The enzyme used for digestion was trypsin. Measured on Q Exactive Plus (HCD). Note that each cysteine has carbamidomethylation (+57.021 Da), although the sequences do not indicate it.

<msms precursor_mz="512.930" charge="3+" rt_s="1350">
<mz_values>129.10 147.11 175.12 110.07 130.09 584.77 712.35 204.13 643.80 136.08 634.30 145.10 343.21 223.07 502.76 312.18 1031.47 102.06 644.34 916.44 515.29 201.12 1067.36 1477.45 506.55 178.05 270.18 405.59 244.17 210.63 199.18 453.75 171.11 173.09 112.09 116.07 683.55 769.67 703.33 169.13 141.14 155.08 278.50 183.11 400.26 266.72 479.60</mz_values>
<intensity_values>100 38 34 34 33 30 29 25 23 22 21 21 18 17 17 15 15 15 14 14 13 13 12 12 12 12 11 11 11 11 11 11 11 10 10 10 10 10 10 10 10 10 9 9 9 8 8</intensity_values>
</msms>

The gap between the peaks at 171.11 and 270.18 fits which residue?
The gap equals 99.07 and corresponds to valine (V), which has a residue mass of 99.07.

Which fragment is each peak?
[(147.11, "y_1"), (244.17, "y_2"), (400.26, "y_3"), (515.29, "y_4"), (644.34, "y_5"), (916.44, "y_8"), (1031.47, "y_9"), (584.77, "y_10^2+"), (634.30, "y_11^2+"), (712.35, "y_13^2+"), (171.11, "b_2"), (270.18, "b_3"), (129.10, "y_1-H2O"), (130.09, "y_1-NH3"), (703.33, "y_13-H2O^2+"), (102.06, "immonium E"), (110.07, "immonium H"), (112.09, "immonium R-NH3")]

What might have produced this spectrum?
LGVVHDSNAEDRPK
Chance of being right: 99%

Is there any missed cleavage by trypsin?
There are none.